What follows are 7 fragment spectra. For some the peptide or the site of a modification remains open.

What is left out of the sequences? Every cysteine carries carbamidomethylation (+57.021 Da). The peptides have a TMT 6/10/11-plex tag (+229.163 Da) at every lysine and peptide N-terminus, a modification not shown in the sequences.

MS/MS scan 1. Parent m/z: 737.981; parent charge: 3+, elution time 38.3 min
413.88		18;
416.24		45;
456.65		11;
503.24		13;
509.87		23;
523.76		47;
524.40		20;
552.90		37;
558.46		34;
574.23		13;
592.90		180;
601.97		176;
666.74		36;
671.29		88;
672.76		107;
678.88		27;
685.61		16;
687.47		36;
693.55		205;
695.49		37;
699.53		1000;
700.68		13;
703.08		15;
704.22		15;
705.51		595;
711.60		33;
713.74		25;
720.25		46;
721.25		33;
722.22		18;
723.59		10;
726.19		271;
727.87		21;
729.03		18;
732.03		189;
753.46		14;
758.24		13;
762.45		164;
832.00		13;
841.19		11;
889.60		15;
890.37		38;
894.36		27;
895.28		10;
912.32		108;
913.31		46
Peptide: SGERS[Phospho]GYSS[Phospho]PGSPGTPGSR
Est. probability: 0.35
Competing matches: SGERSGY[Phospho]SS[Phospho]PGSPGTPGSR (0.25); S[Phospho]GERSGYSS[Phospho]PGSPGTPGSR (0.10); SGERS[Phospho]GYS[Phospho]SPGSPGTPGSR (0.10); something unlisted (0.20)
Assigned peaks for the leading candidate: y4 = 416.24 | b7^2 = 523.76 | b9-98^2 = 601.97 | y7 = 671.29 | b11-98^2 = 678.88 | y14^2 = 693.55 | b10^2 = 699.53 | precursor-98^3 = 705.51 | b11^2 = 727.87 | precursor-18^3 = 732.03 | b12-18^2 = 762.45 | y10-18 = 894.36 | y10-18 isotope = 895.28 | y10 = 912.32 | y10 isotope = 913.31

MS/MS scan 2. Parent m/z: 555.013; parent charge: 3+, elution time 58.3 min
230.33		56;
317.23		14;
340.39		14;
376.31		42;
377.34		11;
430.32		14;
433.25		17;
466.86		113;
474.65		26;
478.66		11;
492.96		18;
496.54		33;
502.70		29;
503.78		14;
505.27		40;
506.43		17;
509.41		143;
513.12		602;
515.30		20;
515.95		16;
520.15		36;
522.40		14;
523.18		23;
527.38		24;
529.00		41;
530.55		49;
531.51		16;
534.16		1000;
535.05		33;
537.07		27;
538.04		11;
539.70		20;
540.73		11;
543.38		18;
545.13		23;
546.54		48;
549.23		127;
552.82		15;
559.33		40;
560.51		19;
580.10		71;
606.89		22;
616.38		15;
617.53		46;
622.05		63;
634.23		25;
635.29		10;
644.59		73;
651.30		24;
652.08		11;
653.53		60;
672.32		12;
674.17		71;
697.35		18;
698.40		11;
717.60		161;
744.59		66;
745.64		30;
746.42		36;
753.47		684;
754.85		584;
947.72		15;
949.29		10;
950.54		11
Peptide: SLEIKEEK
Est. probability: 0.90
Protein's organism: Mus musculus
Stretches of unproven order: L2-E3
Assigned peaks: y1 = 376.31 | y1 isotope = 377.34 | y4^2 = 496.54 | y2 = 505.27 | y2 isotope = 506.43 | b5^2 = 515.30 | precursor-18^3 = 549.23 | b3 = 559.33 | b3 isotope = 560.51 | b6^2 = 580.10 | y3 = 634.23 | y3 isotope = 635.29 | b7^2 = 644.59 | y7^2 = 674.17

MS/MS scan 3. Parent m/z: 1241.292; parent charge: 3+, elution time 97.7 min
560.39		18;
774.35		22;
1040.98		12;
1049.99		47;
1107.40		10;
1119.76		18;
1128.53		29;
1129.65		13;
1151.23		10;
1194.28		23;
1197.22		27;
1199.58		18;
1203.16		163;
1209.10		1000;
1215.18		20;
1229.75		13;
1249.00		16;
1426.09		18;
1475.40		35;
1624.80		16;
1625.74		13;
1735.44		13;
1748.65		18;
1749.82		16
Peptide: QGFPDRES[Phospho]PVSDLTSTGLYQDKQEEK
Est. probability: 0.35
Competing matches: QGFPDRESPVSDLTS[Phospho]TGLYQDKQEEK (0.10); QGFPDRESPVSDLTST[Phospho]GLYQDKQEEK (0.05); something unlisted (0.50)
Assigned peaks for the leading candidate: b5 = 774.35 | y5 = 1119.76 | b8-98 = 1128.53 | b8-98 isotope = 1129.65 | precursor-98^3 = 1209.10

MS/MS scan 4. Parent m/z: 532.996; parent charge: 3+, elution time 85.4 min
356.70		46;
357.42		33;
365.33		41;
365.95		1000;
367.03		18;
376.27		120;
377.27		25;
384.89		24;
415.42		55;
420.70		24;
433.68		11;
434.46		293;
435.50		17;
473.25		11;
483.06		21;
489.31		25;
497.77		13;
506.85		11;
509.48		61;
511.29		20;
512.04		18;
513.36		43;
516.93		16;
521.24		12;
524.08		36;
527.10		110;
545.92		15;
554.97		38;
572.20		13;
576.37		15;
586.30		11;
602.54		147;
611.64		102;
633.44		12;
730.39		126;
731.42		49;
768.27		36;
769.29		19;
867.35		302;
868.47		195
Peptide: DQVPVVPGSLK
Est. probability: 0.99
Protein's organism: Mus musculus
Stretches of unproven order: D1-V3, P4-V5, P7-S9
Assigned peaks: y5-18^2 = 356.70 | y5^2 = 365.95 | y1 = 376.27 | y1 isotope = 377.27 | b5^2 = 384.89 | y6^2 = 415.42 | b6^2 = 434.46 | y2 = 489.31 | y8^2 = 513.36 | precursor-18^3 = 527.10 | b10-18^2 = 602.54 | b10^2 = 611.64 | y5 = 730.39 | y5 isotope = 731.42 | b5 = 768.27 | b5 isotope = 769.29 | b6 = 867.35 | b6 isotope = 868.47

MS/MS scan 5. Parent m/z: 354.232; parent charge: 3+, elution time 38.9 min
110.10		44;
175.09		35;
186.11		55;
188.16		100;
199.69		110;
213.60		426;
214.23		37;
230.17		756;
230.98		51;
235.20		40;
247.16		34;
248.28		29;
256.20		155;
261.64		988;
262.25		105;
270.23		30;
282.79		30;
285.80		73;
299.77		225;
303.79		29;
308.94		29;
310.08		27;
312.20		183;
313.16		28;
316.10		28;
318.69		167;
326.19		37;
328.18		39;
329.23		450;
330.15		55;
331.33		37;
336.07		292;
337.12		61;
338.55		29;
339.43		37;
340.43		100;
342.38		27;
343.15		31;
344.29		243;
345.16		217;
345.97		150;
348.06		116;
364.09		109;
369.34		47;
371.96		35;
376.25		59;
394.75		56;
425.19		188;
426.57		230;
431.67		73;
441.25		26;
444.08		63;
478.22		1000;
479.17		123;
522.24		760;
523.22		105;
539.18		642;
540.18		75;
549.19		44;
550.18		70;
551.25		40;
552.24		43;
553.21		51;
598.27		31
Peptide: VPPILHR
Est. probability: 0.75
Competing matches: VPIPLHR (0.15)
Assigned peaks for the leading candidate: Imm-H = 110.10 | y1 = 175.09 | b2^2 or y3^2 = 213.60 | y2 = 312.20 | b4^2 or y5^2 = 318.69 | b1 = 329.23 | y3 = 425.19

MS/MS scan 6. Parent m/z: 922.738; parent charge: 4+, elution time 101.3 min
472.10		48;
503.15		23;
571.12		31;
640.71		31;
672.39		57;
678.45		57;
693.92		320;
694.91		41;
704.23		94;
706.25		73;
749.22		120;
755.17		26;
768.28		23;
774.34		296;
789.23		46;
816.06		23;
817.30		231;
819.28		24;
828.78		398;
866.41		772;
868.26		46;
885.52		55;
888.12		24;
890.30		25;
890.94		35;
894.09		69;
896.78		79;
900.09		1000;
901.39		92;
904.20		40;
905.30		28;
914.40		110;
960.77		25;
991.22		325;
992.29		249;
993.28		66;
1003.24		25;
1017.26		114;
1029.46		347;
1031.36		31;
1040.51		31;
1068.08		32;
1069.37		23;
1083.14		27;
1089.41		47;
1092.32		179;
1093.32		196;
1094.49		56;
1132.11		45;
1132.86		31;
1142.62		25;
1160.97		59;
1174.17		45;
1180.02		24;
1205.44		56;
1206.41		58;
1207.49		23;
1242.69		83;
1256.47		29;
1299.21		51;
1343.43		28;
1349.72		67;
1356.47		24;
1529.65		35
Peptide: INSQRPFNAEPPPELLTEGYITPNPIFFTR
Est. probability: 0.90
Protein's organism: Mus musculus
Stretches of unproven order: I1-E10, P11-L16, T17-E18, G19-Y20, P23-R30
Assigned peaks: b10^2 = 693.92 | y14^2 = 828.78 | y8 = 991.22 | y8 isotope = 992.29 | b16^2 = 1017.26 | y9 = 1092.32 | b18^2 = 1132.11 | y10 = 1205.44

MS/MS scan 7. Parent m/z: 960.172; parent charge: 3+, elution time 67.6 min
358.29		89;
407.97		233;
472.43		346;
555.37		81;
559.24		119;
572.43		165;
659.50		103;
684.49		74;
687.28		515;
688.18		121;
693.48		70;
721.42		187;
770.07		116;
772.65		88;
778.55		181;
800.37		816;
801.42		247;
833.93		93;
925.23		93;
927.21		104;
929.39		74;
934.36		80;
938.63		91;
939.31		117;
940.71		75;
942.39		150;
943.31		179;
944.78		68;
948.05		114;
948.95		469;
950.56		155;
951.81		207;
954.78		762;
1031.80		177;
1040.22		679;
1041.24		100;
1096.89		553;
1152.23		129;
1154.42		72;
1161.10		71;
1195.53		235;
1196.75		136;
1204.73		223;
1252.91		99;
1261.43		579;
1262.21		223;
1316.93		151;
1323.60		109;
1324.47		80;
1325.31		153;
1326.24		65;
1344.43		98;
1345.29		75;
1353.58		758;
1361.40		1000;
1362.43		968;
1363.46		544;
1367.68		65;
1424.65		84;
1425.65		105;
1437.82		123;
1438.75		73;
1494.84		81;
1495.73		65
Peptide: QNSQLPAQVQNGPSQEELEIQRR
Est. probability: 0.99
Protein's organism: Mus musculus
Stretches of unproven order: N2-S3, P6-V9, P13-E16, L18-E19, I20-R23
Assigned peaks: b1 = 358.29 | y6^2 = 407.97 | y7^2 or b2 = 472.43 | y4-17 = 555.37 | b3 = 559.24 | y4 = 572.43 | b4 = 687.28 | b4 isotope = 688.18 | y12^2 = 721.42 | y13^2 = 778.55 | b5 = 800.37 | b5 isotope = 801.42 | y7 = 943.31 | b7-18 = 950.56 | y18^2 = 1040.22 | y19^2 = 1096.89 | b19^2 = 1154.42 | y20^2 = 1161.10 | b9 = 1195.53 | y22^2 = 1261.43 | b10 = 1323.60 | b10 isotope = 1324.47 | y11-17 = 1367.68 | y12-17 = 1424.65 | b11 = 1437.82 | b11 isotope = 1438.75 | b12 = 1494.84 | b12 isotope = 1495.73

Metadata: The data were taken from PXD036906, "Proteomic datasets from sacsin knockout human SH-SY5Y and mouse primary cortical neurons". Biological source: Mus musculus. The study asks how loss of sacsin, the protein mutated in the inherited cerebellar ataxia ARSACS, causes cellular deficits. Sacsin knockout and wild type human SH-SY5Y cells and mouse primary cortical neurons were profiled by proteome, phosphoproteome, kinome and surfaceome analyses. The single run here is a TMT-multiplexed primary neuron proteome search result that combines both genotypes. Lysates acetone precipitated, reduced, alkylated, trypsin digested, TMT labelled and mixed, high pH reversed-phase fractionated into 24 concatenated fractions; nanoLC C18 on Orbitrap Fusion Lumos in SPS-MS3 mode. Proteolysis was carried out with trypsin. Ions fragmented via CID. The fragment scans are low resolution (about ±0.5 m/z).